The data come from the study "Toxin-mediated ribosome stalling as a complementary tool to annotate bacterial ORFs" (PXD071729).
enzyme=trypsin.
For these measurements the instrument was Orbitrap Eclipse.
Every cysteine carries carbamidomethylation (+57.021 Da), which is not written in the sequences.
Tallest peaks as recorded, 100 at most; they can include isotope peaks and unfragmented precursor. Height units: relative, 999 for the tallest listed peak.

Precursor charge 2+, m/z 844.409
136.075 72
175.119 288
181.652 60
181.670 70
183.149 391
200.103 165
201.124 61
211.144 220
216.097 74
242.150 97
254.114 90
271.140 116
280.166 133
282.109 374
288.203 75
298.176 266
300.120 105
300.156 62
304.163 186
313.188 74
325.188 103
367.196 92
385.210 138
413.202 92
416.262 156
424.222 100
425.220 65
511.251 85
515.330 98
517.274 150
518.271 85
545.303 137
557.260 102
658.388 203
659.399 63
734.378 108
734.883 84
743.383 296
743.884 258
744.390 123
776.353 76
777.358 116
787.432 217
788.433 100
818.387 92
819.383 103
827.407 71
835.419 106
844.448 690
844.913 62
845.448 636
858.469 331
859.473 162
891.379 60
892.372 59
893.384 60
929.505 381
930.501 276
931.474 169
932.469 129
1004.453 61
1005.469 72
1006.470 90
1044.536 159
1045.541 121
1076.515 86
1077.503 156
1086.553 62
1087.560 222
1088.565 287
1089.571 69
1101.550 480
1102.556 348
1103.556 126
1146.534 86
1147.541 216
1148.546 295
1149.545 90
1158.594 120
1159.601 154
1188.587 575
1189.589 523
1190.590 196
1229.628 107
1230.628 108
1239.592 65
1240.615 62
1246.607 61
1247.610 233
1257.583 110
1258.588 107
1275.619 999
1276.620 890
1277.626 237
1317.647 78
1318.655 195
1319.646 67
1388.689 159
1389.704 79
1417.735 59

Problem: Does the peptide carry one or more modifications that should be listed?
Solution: No, there is none to report.

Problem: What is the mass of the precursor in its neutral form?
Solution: 1686.803 Da, obtained as 2 × (m/z − 1.00728).

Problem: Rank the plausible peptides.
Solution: DSPLSSGDAAELEQLR (99%)

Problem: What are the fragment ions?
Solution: y12 (1275.619) | y12 isotope (1276.620) | y11 (1188.587) | y11 isotope (1189.589) | y10 (1101.550) | internal PL-CO (183.149) | y8 (929.505) | b3-H2O (282.109) | y10 isotope (1102.556) | y7 (858.469) | y14 2+ (743.383) | y1 (175.119) | y8 isotope (930.501) | internal SPL (298.176) | y14 2+ isotope (743.884) | y12 2nd isotope (1277.626) | internal PL (211.144) | y6 (787.432) | y5 (658.388) | y11 2nd isotope (1190.590) | y7 isotope (859.473) | y9 (1044.536) | y3 (416.262) | a4 (385.210) | y4 (545.303) | internal SPL-H2O (280.166) | y10 2nd isotope (1103.556) | y14 2+ 2nd isotope (744.390) | y9 isotope (1045.541) | y14-H2O 2+ (734.378) | b3 (300.120) | internal PLSSGD (557.260) | y6 isotope (788.433) | internal QL (242.150) | b4 (413.202) | y14-H2O 2+ isotope (734.883) | y2 (288.203) | internal LS (201.124)
Further peaks fit a co-eluting peptide: QAAVAVAALDAGATGDER [z=2] - b2 (200.103) | b3 (271.140) | y2 (304.163) | y8 (776.353) | y9 (891.379) | y12 (1146.534)